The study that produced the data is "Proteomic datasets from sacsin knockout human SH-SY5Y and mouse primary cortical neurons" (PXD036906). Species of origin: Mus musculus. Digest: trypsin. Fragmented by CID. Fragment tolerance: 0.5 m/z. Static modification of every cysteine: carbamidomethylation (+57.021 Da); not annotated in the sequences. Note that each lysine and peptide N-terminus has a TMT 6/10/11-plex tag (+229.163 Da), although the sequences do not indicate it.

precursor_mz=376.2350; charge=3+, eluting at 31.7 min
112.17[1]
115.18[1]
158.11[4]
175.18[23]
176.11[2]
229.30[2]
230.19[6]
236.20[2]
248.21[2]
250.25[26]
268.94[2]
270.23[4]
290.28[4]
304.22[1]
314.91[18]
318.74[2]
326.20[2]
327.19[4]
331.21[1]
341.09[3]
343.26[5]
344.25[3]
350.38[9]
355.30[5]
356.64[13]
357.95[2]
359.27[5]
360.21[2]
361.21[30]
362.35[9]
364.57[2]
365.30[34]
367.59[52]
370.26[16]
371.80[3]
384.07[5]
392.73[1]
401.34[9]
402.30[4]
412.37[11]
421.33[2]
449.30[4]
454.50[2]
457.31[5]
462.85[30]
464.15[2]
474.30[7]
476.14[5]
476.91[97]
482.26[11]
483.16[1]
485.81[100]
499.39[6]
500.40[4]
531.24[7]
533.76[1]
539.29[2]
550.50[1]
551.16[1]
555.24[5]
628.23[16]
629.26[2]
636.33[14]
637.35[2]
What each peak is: y1 +R (175.18); y3 +GE (361.21); y4 +L (474.30); y5 +G (531.24); y6 +P (628.23); y6++ (314.91); b1 +L (343.26); b2 +R (499.39); b2++ (250.25); b6++ (412.37); b7++ +E (476.91); y1-NH3 (158.11); y4-NH3 (457.31); b2-NH3 (482.26); p-H2O+++ (370.26); y3 13C (362.35); b2-NH3 13C (483.16); y6 13C (629.26)
Top candidate: LRPGLGER (confidence 99%)
Calculated monoisotopic mass: 1125.6821 Da; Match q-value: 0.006